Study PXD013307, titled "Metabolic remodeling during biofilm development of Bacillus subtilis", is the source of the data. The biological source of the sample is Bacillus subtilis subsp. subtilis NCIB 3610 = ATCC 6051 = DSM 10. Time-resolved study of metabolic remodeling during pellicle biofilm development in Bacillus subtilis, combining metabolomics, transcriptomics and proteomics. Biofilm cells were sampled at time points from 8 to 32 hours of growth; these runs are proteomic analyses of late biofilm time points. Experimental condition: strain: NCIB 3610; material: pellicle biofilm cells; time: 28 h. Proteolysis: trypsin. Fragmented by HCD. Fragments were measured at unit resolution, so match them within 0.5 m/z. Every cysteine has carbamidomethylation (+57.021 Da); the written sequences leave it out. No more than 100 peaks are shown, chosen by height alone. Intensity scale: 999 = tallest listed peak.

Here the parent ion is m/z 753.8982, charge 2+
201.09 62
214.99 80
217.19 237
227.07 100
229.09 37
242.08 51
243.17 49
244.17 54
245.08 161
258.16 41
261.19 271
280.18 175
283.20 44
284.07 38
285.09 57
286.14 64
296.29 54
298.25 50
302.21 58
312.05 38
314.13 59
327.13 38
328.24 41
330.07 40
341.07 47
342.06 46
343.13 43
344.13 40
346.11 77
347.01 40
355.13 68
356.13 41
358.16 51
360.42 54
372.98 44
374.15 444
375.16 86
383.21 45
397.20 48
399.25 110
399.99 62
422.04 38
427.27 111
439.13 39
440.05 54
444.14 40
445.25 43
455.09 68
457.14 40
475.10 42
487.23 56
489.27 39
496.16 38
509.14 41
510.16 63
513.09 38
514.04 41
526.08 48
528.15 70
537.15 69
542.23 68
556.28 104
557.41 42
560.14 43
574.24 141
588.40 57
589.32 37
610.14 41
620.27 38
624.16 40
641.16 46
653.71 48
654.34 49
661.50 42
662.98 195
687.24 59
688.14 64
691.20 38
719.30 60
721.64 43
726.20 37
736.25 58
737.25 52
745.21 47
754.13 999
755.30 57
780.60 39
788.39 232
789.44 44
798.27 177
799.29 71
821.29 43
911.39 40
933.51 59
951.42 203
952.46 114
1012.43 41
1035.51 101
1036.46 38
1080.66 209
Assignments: y3-NH3 at 244.17, y3 at 261.19, b3 at 280.18, y4 at 374.15, y4 iso1 at 375.16, a4 at 399.25, b4 at 427.27, b5 at 556.28, y6 at 574.24, y12++ at 662.98, b6 at 719.30, precursor-H2O++ at 745.21, y8 at 788.39, y8 iso1 at 789.44, b8 at 933.51, y9 at 951.42, y9 iso1 at 952.46, y10 at 1080.66
Putative peptide: [Gln->pyro-Glu]-QAPFEYTLSLIGGK
How sure: very high, 99%
Precursor error: +3.5 ppm
Bonds covered: 8 of 13
Taxon: Bacillus subtilis
Neutral mass: 1505.782 Da
Residues whose order the peaks leave open: Q1-A2, T7-L8, S9-L10, G12-K14